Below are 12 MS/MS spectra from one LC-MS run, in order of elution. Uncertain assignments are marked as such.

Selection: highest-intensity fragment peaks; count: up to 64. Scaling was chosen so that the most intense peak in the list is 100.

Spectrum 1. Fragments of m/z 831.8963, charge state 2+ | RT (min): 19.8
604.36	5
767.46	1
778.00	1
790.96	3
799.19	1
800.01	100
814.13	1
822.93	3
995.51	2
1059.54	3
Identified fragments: 1059.54 [y9], 604.36 [b4], 822.93 [precursor-H2O^2]
Best match: [TMT6plex]-ASTDVEM[Oxidation]TSSAYR
Chance of being right: 60%

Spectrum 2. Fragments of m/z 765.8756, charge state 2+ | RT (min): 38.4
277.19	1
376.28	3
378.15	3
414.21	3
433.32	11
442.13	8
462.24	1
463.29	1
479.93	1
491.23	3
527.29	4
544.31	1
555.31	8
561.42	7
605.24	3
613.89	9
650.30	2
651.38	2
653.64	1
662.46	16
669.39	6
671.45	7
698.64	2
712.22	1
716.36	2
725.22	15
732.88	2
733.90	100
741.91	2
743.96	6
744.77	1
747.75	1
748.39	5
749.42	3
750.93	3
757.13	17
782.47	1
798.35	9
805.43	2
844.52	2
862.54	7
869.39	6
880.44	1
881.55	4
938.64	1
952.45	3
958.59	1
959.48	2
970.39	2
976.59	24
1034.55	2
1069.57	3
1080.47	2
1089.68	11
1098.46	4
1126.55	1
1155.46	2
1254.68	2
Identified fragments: 376.28 [y1 +K[TMT6plex]], 433.32 [y2 +G], 561.42 [y3 +Q], 662.46 [y4 +T], 862.54 [y6 +EA], 976.59 [y7 +N], 1089.68 [y8 +L], 613.89 [y9^2 +H], 671.45 [y10^2 +D], 442.13 [b3 +[Acetyl]-M[Oxidation]DH], 555.31 [b4 +L], 669.39 [b5 +N], 798.35 [b6 +E], 869.39 [b7 +A], 1098.46 [b9 +TQ], 952.45 [b8-H2O], 1080.47 [b9-H2O], 414.21 [a3], 527.29 [a4], 757.13 [precursor-H2O^2]
Best match: [Acetyl]-M[Oxidation]DHLNEATQGK[TMT6plex]
Chance of being right: 99%
From protein: DNA-binding protein SATB1 (SATB1, Q01826)
Residues: 1-11

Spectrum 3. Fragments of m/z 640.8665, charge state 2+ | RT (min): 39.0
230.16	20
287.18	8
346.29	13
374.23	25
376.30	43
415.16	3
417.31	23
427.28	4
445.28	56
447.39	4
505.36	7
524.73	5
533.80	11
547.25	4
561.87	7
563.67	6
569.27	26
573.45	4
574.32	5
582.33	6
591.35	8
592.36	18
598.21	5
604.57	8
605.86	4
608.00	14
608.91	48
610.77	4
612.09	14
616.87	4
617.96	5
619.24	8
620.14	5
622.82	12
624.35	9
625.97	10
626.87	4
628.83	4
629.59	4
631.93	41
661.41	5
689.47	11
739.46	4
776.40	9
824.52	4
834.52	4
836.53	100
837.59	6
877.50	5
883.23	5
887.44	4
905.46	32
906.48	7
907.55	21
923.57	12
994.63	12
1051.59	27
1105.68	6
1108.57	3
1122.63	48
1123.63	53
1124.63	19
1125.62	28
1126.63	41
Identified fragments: 376.30 [y1 +K[TMT6plex]], 505.36 [y2 +E], 592.36 [y3 +S], 739.46 [y4 +F], 836.53 [y5 +P], 907.55 [y6 +A], 994.63 [y7 +S], 287.18 [b1 +[TMT6plex]-G], 374.23 [b2 +S], 445.28 [b3 +A], 689.47 [b5 +PF], 776.40 [b6 +S], 905.46 [b7 +E], 574.32 [y3-H2O], 427.28 [b3-H2O], 887.44 [b7-H2O], 346.29 [a2], 417.31 [a3], 661.41 [a5], 877.50 [a7], 631.93 [precursor-H2O^2], 837.59 [y5 M+1], 906.48 [b7 M+1]
Best match: [TMT6plex]-GSAPFSEK[TMT6plex]
Chance of being right: 99%
From protein: Death-inducer obliterator 1 (DIDO1, Q9BTC0)
Residues: 1994-2001

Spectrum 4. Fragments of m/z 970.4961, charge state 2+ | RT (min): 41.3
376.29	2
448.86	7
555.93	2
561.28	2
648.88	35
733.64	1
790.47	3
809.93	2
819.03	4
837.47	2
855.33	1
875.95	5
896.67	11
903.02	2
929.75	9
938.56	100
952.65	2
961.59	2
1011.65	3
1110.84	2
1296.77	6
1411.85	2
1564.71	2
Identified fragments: 376.29 [y1 +K[TMT6plex]], 733.64 [y2 +K[TMT6plex]], 896.67 [y3 +Y], 1011.65 [y4 +D], 1110.84 [y5 +V], 1296.77 [y7 +GE], 648.88 [y7^2], 1411.85 [y8 +D], 790.47 [y10^2 +PA], 819.03 [y11^2 +G], 875.95 [y12^2 +N], 1564.71 [b12], 961.59 [precursor-H2O^2]
Best match: [Acetyl]-M[Oxidation]NGPADGEVDYK[TMT6plex]K[TMT6plex]
Chance of being right: 99%
From protein: INO80 complex subunit E (INO80E, Q8NBZ0)
Residues: 1-13

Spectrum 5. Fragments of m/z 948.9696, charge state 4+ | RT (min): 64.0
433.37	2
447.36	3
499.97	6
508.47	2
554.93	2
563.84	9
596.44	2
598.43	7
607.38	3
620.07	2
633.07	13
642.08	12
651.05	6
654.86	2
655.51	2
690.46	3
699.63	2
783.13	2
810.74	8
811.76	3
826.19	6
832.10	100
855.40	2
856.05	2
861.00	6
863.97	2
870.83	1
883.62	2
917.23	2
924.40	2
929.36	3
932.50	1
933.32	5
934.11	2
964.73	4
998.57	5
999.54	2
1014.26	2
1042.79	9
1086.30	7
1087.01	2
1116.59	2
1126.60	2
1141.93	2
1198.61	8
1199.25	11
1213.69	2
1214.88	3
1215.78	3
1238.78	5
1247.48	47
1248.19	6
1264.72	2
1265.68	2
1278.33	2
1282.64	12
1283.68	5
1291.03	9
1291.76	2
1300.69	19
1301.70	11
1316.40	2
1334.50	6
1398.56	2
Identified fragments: 447.36 [y2 +AK[TMT6plex]], 929.36 [y6], 1238.78 [y9 +PVL], 620.07 [y9^2], 964.73 [y15^2], 1086.30 [y18^2 +SGV], 1198.61 [y20^2 +PQ], 1247.48 [y21^2 +P], 832.10 [y21^3], 1291.03 [y22^2 +S], 1334.50 [y23^2 +S], 1398.56 [y24^2 +Q], 596.44 [b3 +[TMT6plex]-TQH], 998.57 [b7], 499.97 [b7^2], 563.84 [b8^2 +Q], 1213.69 [b9 +S], 607.38 [b9^2], 1300.69 [b10 +S], 651.05 [b10^2], 1282.64 [b10-H2O], 642.08 [b10-H2O^2], 1042.79 [y17^2 or y7], 999.54 [b7 M+1], 1301.70 [b10 M+1]
Best match: [TMT6plex]-TQHSSLDQSSPPQSGVSTSYNHPVLGM[Oxidation]YDAK[TMT6plex]
Chance of being right: 99%
From protein: Histone deacetylase 4 (HDAC4, P56524)
Residues: 206-236

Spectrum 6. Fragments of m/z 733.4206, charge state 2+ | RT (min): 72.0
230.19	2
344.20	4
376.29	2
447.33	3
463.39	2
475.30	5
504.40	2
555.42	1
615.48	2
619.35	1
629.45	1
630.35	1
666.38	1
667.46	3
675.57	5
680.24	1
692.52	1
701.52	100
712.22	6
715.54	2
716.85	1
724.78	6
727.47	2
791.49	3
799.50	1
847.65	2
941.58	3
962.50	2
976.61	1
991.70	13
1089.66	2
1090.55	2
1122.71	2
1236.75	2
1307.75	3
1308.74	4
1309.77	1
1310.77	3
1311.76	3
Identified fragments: 376.29 [y1 +K[TMT6plex]], 463.39 [y2 +S], 675.57 [y4 +LV], 847.65 [y6 +GD], 791.49 [b5], 1090.55 [b8 +LVS]
Best match: [TMT6plex]-M[Oxidation]LEGDLVSK[TMT6plex]
Chance of being right: 90%
From protein: Tudor domain-containing protein 7 (TDRD7, Q8NHU6)
Residues: 1-9

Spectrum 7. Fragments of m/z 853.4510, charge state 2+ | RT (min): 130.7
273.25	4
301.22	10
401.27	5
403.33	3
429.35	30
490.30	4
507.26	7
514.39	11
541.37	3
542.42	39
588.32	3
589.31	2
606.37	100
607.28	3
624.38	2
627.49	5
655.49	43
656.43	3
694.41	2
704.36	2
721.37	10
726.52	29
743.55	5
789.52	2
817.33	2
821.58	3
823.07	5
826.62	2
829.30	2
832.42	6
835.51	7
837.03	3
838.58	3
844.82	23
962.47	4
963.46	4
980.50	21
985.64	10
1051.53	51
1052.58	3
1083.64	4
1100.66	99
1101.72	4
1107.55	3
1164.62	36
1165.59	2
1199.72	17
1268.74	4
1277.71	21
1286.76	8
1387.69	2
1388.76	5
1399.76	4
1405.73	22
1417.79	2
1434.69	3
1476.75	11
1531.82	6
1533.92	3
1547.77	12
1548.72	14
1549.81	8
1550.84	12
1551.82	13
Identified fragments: 507.26 [y5], 606.37 [y6 +V], 721.37 [y7 +D], 980.50 [y9 +QM], 1051.53 [y10 +A], 1164.62 [y11 +L], 1277.71 [y12 +L], 1405.73 [y13 +Q], 301.22 [b1 +[TMT6plex]-A], 429.35 [b2 +Q], 542.42 [b3 +L], 655.49 [b4 +L], 726.52 [b5 +A], 985.64 [b7 +QM], 1100.66 [b8 +D], 1199.72 [b9 +V], 1286.76 [b10 +S], 1417.79 [b11 +M], 1531.82 [b13 +GG], 403.33 [y4-NH3], 490.30 [y5-NH3], 588.32 [y6-H2O], 704.36 [y7-NH3], 962.47 [y9-H2O], 1387.69 [y13-H2O], 1388.76 [y13-NH3], 694.41 [y13-H2O^2], 1083.64 [b8-NH3], 1268.74 [b10-H2O], 1399.76 [b11-H2O], 273.25 [a1], 401.27 [a2], 514.39 [a3], 627.49 [a4], 826.62 [a6], 844.82 [precursor-H2O^2], 607.28 [y6 M+1], 656.43 [b4 M+1], 1052.58 [y10 M+1], 1101.72 [b8 M+1], 1165.59 [y11 M+1]
Best match: [TMT6plex]-AQLLAQMDVSMGGR
Chance of being right: 99%
From protein: ATP-dependent zinc metalloprotease YME1L1 (YME1L1, Q96TA2)
Residues: 645-658

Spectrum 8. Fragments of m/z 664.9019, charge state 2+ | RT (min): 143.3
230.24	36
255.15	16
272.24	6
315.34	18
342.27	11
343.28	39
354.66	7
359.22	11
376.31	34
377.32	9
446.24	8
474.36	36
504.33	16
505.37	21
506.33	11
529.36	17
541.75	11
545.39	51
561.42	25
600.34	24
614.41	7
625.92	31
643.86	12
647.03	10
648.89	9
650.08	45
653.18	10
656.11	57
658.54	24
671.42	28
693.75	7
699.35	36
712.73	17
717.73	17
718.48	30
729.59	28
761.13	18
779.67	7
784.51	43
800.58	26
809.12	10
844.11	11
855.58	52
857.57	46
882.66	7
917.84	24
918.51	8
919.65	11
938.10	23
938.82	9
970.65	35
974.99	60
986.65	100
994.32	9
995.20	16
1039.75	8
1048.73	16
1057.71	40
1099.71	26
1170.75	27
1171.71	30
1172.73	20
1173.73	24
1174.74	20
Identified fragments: 272.24 [y2 +PR], 359.22 [y3 +S], 529.36 [y5 +GI], 600.34 [y6 +A], 671.42 [y7 +A], 784.51 [y8 +L], 855.58 [y9 +A], 986.65 [y10 +M], 343.28 [b1 +[TMT6plex]-L], 474.36 [b2 +M], 545.39 [b3 +A], 658.54 [b4 +L], 729.59 [b5 +A], 800.58 [b6 +A], 857.57 [b7 +G], 970.65 [b8 +I], 1057.71 [b9 +S], 342.27 [y3-NH3], 1039.75 [b9-H2O], 315.34 [a1], 656.11 [precursor-H2O^2]
Best match: [TMT6plex]-LMALAAGISPR
Chance of being right: 99%
From protein: Isoform 2 of ATP-dependent RNA helicase DHX30 (DHX30, Q7L2E3-2)
Residues: 7-17

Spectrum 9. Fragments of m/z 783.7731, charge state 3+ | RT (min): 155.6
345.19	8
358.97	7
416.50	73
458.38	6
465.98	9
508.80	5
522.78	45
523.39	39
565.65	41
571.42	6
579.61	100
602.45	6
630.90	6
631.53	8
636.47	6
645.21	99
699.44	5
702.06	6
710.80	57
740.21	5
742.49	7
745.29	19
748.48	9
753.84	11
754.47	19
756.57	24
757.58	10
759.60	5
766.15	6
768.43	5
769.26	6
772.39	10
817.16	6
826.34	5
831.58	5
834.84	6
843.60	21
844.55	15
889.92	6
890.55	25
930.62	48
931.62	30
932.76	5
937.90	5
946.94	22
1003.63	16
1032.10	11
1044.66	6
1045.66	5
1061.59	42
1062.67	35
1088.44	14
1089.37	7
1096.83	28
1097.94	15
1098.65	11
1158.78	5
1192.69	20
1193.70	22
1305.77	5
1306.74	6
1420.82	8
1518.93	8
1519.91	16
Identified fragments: 345.19 [y3 +GIR], 458.38 [y4 +L], 571.42 [y5 +I], 756.57 [y7 +GQ], 843.60 [y8 +S], 1061.59 [y10 +MS], 1192.69 [y11 +M], 1305.77 [y12 +L], 1518.93 [y14 +VN], 358.97 [b2^2 +[TMT6plex]-K[TMT6plex]E], 831.58 [b3 +D], 416.50 [b3^2], 1044.66 [b5 +VN], 522.78 [b5^2], 579.61 [b6^2 +L], 645.21 [b7^2 +M], 753.84 [b9^2 +MS], 946.94 [b13^2], 1088.44 [b16^2 +LGI], 817.16 [b11-H2O^2], 465.98 [y9^2 or b4^2], 710.80 [b8^2 or y13^2], 745.29 [b9-H2O^2 or b9-NH3^2], 930.62 [y9 or b4], 757.58 [y7 M+1], 844.55 [y8 M+1], 1062.67 [y10 M+1]
Best match: [TMT6plex]-K[TMT6plex]EDVNLMMSSGQILGIR
Chance of being right: 99%
From protein: Zinc finger and BTB domain-containing protein 14 (ZBTB14, O43829)
Residues: 102-118

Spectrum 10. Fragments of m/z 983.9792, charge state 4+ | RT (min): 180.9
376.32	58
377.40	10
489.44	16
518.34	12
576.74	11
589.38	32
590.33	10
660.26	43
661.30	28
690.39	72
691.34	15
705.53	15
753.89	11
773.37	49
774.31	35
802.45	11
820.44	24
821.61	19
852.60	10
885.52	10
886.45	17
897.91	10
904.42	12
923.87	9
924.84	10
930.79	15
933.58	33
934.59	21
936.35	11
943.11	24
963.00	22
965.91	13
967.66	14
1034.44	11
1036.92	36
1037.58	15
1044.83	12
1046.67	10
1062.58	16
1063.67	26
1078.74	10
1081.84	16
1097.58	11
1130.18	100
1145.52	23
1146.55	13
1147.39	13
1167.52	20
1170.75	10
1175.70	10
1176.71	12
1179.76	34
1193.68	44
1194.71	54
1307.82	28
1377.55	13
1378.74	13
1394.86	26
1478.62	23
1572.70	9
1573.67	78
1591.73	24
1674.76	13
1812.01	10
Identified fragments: 376.32 [y1 +K[TMT6plex]], 576.74 [y8^2], 885.52 [y13^2], 943.11 [y14^2 +D], 1036.92 [y16^2 +TS], 1130.18 [y17^2 +W], 753.89 [y17^3], 1179.76 [y18^2 +V], 1394.86 [y22^2], 1573.67 [y25^2 +C[Carbamidomethyl]VV], 690.39 [b4], 1046.67 [b7 +PC[Carbamidomethyl]V], 1145.52 [b8 +V], 1674.76 [b13], 1170.75 [y18-H2O^2], 377.40 [y1 M+1], 691.34 [b4 M+1], 1146.55 [b8 M+1]
Best match: [TMT6plex]-M[Oxidation]EAIPC[Carbamidomethyl]VVGDEEVWTSDVQYQVSPFNHGHK[TMT6plex]
Chance of being right: 90%
From protein: Delta-1-pyrroline-5-carboxylate dehydrogenase, mitochondrial (ALDH4A1, P30038)
Residues: 61-90

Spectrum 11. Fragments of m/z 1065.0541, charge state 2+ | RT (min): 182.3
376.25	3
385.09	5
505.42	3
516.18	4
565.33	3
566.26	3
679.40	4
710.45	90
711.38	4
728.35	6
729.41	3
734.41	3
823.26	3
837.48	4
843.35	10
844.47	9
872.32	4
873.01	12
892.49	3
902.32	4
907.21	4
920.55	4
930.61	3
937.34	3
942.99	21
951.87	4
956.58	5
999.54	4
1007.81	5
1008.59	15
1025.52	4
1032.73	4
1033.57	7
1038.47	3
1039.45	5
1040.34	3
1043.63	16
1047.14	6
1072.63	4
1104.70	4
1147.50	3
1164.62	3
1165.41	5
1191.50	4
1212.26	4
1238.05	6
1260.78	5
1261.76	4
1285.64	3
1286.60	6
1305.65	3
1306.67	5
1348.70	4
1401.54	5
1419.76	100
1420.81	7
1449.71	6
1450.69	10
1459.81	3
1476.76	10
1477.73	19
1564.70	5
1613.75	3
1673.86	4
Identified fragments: 710.45 [y7], 1025.52 [y10 +SLD], 734.41 [b5], 1033.57 [b7 +WL], 1104.70 [b8 +A], 1419.76 [b11 +SLD], 1008.59 [y10-NH3], 902.32 [b6-H2O], 1286.60 [b10-H2O], 892.49 [a6], 1673.86 [a14], 711.38 [y7 M+1], 1420.81 [b11 M+1]
Best match: [TMT6plex]-GLC[Carbamidomethyl]SSWLASLDPGQGPVR
Chance of being right: 90%
From protein: NADPH-dependent diflavin oxidoreductase 1 (NDOR1, Q9UHB4)
Residues: 416-433

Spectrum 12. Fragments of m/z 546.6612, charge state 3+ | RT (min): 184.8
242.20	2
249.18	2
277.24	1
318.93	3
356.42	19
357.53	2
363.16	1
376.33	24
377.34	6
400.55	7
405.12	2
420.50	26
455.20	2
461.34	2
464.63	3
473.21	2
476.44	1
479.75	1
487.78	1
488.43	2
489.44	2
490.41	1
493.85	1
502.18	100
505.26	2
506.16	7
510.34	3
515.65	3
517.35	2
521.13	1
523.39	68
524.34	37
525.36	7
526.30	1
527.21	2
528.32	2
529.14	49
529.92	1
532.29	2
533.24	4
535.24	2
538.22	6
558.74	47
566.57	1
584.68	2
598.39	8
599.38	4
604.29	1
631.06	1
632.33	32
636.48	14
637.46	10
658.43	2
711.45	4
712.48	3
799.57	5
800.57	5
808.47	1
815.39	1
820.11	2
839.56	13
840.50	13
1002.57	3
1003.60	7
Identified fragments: 376.33 [y1 +K[TMT6plex]], 523.39 [y2 +F], 636.48 [y3 +I], 318.93 [y3^2], 799.57 [y4 +Y], 598.39 [b4], 711.45 [b5 +L], 356.42 [b5^2], 839.56 [b6 +Q], 420.50 [b6^2], 1002.57 [b7 +Y], 502.18 [b7^2], 558.74 [b8^2 +I], 632.33 [b9^2 +F], 377.34 [y1 M+1]
Best match: [TMT6plex]-EPAALQYIFK[TMT6plex]
Chance of being right: 99%
From protein: Serine/threonine-protein phosphatase 2A regulatory subunit B'' subunit gamma (PPP2R3C, Q969Q6)
Residues: 342-351

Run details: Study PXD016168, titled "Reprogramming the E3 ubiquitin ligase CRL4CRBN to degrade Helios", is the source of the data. The sample derives from Homo sapiens. Sample details: run type: fraction series; strain: Jurkat; material: cells; health: T-cell acute lymphoblastic leukemia cell line; time: 4 hours; tmt channels: vehicle (DMSO) x3, ALV1 1 µM, ALV2 1 µM; fraction: 10. Digest: trypsin. Fragmentation was carried out by CID, with Orbitrap Fusion Lumos as the instrument. Fragment tolerance: 0.5 m/z.